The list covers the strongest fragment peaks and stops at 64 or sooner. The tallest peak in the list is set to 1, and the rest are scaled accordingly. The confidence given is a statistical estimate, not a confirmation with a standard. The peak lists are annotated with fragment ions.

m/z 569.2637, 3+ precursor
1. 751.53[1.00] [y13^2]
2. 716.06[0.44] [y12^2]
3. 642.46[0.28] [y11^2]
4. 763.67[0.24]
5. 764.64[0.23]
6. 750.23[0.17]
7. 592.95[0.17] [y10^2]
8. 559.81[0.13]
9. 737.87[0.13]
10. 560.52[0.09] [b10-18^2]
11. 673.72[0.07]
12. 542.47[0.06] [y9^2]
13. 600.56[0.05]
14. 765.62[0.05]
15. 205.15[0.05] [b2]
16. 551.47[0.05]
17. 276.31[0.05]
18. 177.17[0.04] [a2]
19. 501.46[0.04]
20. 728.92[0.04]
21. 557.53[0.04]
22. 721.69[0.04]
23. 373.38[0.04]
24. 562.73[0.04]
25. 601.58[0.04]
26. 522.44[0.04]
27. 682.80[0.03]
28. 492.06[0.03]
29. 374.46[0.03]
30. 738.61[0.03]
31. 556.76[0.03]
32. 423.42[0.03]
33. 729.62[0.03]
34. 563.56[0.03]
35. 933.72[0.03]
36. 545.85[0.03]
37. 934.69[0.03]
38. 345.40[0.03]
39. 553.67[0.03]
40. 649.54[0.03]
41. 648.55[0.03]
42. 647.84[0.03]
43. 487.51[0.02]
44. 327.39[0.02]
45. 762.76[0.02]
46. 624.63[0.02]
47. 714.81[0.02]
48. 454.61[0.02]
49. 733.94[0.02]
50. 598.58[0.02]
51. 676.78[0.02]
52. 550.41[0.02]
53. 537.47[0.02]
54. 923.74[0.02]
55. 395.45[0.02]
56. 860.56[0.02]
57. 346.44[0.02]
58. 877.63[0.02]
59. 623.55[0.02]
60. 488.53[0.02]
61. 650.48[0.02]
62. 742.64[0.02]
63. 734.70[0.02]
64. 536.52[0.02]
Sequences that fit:
  GFAFVTFDDHDSVDK[Label:13C(6)] | likely, 80%
Measured neutral mass: 1704.769 Da

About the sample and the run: The sample was sourced from Homo sapiens. Insertional ChIP (iChIP) was used to identify proteins binding to the p16INK4A gene in the human colon cancer cell line HCT116. A LexA-binding element was knocked into the p16INK4A promoter, a 3xFLAG-tagged LexA DNA-binding domain was expressed, and heavy and light SILAC-labelled cells were mixed, immunoprecipitated with anti-FLAG and analysed by LC-MS/MS. Conditions of this sample: strain: HCT116; material: cells; treatment: anti-FLAG immunoprecipitation (iChIP of p16INK4A locus). The digesting enzyme was trypsin. Instrument: LTQ Orbitrap Velos, CID. MS2 resolution: low (0.5 m/z tolerance).